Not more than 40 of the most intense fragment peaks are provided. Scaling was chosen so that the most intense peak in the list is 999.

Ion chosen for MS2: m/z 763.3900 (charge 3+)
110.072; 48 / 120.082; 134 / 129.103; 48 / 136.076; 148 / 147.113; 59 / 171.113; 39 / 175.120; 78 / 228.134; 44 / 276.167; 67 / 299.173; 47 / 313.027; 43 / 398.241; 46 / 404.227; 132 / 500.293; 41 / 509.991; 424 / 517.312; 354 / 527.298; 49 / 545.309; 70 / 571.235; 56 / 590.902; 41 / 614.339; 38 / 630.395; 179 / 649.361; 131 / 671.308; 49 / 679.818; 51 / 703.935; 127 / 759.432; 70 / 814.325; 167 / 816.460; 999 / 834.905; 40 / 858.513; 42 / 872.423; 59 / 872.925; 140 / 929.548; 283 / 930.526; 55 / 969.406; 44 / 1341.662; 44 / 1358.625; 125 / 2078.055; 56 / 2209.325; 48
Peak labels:
m/z 175.120: y1
m/z 276.167: y2
m/z 404.227: y3
m/z 517.312: y4
m/z 630.395: y5
m/z 759.432: y6
m/z 816.460: y7
m/z 929.548: y8
m/z 398.241: b5
m/z 545.309: b6
m/z 1358.625: b13
m/z 527.298: b6-H2O
m/z 129.103: a2
m/z 171.113: GI internal
m/z 228.134: GIG internal
m/z 299.173: GIGA internal
m/z 571.235: PTEQD internal
m/z 120.082: imm(F)
Sequence: VGIGAFPTEQDNEIGELLQTR picked at isotope +1
Match confidence: medium, 75%
Could also be: VGIGAFPTEQDN(+0.98)EIGELLQTR (very low, 10%); VGIGAFPTEQ(+0.98)DNEIGELLQTR (very low, 5%)
Organism: Homo sapiens; Observed mass: 2287.148 Da (M+1 peak)

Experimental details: Material from Homo sapiens was analysed. The proteins were cleaved with trypsin. Fragmentation was done with HCD.